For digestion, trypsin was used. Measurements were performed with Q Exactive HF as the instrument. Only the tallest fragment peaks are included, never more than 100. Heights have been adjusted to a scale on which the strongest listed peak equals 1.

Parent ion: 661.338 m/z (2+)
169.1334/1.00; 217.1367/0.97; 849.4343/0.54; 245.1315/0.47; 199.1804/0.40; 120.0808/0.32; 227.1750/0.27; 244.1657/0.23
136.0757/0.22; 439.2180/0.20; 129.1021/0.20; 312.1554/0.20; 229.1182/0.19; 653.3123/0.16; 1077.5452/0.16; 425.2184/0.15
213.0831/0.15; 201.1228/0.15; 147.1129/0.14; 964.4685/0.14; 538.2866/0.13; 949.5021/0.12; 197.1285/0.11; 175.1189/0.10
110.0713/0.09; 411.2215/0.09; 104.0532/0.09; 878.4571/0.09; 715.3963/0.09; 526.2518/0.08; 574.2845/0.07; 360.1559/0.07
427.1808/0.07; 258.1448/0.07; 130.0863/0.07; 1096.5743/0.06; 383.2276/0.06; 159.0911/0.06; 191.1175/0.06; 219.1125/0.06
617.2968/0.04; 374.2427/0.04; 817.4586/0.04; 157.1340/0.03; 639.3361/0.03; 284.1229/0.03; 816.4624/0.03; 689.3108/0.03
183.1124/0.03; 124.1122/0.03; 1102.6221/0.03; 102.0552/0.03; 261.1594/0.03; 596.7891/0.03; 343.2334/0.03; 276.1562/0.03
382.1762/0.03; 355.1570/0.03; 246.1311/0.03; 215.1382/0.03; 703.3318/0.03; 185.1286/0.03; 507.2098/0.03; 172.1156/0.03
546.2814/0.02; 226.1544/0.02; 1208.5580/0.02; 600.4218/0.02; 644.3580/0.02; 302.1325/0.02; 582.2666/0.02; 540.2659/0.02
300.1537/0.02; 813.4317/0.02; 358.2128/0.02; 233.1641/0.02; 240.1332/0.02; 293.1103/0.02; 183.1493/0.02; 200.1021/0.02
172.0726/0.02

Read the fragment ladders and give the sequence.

Neutral mass 1320.661 Da (precursor m/z 661.338, 2+).

y ladder as read from the C-terminus, with water plus a proton (19.018) as the base:
y1 147.1129: +128.0951 = K
y2 276.1562: +129.0433 = E
y3 439.2180: +163.0618 = Y
y4 538.2866: +99.0686 = V
y5 653.3123: +115.0257 = D
y7 849.4343: +196.1220 = tentatively P + V, order unknown
y8 964.4685: +115.0342 = D
y9 1077.5452: +113.0767 = L/I
Spacing between the final y ion and MH+: 244.12 = tentatively F + P, or L/I + M, order unknown

In the b series, reading runs from the N-terminus and begins at a proton (1.007):
b2 245.1315: +244.1242 = tentatively F + P, or L/I + M, order unknown
b3 358.2128: +113.0813 = L/I

That gives [244.1242]LD[196.1220]DVYEK; these steps do not settle the rest. L = Leu or Ile.

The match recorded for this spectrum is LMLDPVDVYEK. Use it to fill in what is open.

LM accounts for the 244.1242 gap (calc. 244.125).
PV accounts for the 196.1220 gap (calc. 196.121).
Calculated mass 1320.664 Da; observed 1320.661 Da.

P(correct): 99%
Ions assigned: 102.0552 imm. E, 104.0532 imm. M, 129.1021 y1-H2O, 130.0863 y1-NH3, 136.0757 imm. Y, 147.1129 y1, 217.1367 a2, 245.1315 b2, 258.1448 y2-H2O, 276.1562 y2, 312.1554 internal-DPV, 358.2128 b3, 360.1559 internal-MLD, 411.2215 internal-PVDV, 425.2184 y7^2, 427.1808 internal-DPVD, 439.2180 y3, 507.2098 internal-DVYE, 538.2866 y4, 574.2845 internal-PVDVY, 653.3123 y5, 703.3318 internal-PVDVYE, 849.4343 y7, 964.4685 y8, 1077.5452 y9